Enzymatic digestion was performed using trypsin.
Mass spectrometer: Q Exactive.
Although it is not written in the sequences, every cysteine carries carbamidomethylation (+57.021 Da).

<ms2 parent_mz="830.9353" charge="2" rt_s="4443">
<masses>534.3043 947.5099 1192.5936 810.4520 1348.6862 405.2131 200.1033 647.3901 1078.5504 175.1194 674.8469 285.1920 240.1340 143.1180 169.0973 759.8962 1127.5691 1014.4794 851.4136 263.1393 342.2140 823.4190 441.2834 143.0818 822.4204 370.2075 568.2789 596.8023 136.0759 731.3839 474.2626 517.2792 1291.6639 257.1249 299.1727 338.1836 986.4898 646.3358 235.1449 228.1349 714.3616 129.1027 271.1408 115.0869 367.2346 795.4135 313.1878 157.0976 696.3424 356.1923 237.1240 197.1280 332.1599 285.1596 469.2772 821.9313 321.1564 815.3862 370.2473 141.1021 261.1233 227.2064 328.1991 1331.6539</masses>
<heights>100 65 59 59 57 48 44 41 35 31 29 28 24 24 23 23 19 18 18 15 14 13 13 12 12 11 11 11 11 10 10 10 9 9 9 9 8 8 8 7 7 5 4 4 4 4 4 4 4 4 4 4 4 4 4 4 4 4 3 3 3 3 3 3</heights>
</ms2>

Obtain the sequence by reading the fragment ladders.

Converting the precursor at m/z 830.9353 (2+) to neutral mass gives 1659.856 Da.

y ions read from the C-terminal end; the starting point is water plus a proton (19.018):
y1 175.1194: +156.1016 = R
y2 338.1836: +163.0642 = Y
y4 534.3043: +196.1207 = maybe P + V; order not shown
y5 647.3901: +113.0858 = L/I
y6 810.4520: +163.0619 = Y
y7 947.5099: +137.0579 = H
y8 1078.5504: +131.0405 = M
y9 1192.5936: +114.0432 = N
y10 1291.6639: +99.0703 = V
y11 1348.6862: +57.0223 = G
Beyond the last y ion, up to the whole peptide (MH+): 312.18 = an unresolved gap

The b ladder begins at 1.007 (a proton) and is read from the N-terminus:
b2 143.0818: +142.0745 = tentatively A + A
b3 200.1033: +57.0215 = G
b4 313.1878: +113.0845 = L/I
b5 370.2075: +57.0197 = G
b6 469.2772: +99.0697 = V
b8 714.3616: +245.0844 = maybe M + N; order not shown
b9 851.4136: +137.0520 = H
b10 1014.4794: +163.0658 = Y
b11 1127.5691: +113.0897 = L/I

What the steps support is [142.0745]GLGVNMHYL[196.1207]YR; they leave the rest open. L = Leu or Ile.

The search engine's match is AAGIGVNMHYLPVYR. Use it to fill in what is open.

Gap 142.0745 -> AA (142.074)
Gap 196.1207 -> PV (196.121)
Its calculated mass is 1659.856 Da, and the precursor gives 1659.856.

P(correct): 99%
Ions assigned: 115.0869: a2, 129.1027: GV-CO internal, 136.0759: imm Y, 143.0818: b2, 157.0976: GV internal, 175.1194: y1, 197.1280: PV internal, 200.1033: b3, 228.1349: GIG internal, 235.1449: VY-CO internal, 263.1393: VY internal, 271.1408: GVN internal, 285.1920: a4, 299.1727: AGIG internal, 313.1878: b4, 321.1564: y2-NH3, 338.1836: y2, 342.2140: a5, 370.2075: b5, 441.2834: a6, 469.2772: b6, 474.2626: y7++, 517.2792: y4-NH3, 534.3043: y4, 596.8023: y9++, 646.3358: y10++, 647.3901: y5, 674.8469: y11++, 714.3616: b8, 731.3839: y12++, 759.8962: y13++, 795.4135: y14++, 810.4520: y6, 821.9313: precursor-H2O++, 822.4204: precursor-NH3++, 851.4136: b9, 947.5099: y7, 986.4898: a10, 1014.4794: b10, 1078.5504: y8, 1127.5691: b11, 1192.5936: y9, 1291.6639: y10, 1331.6539: y11-NH3, 1348.6862: y11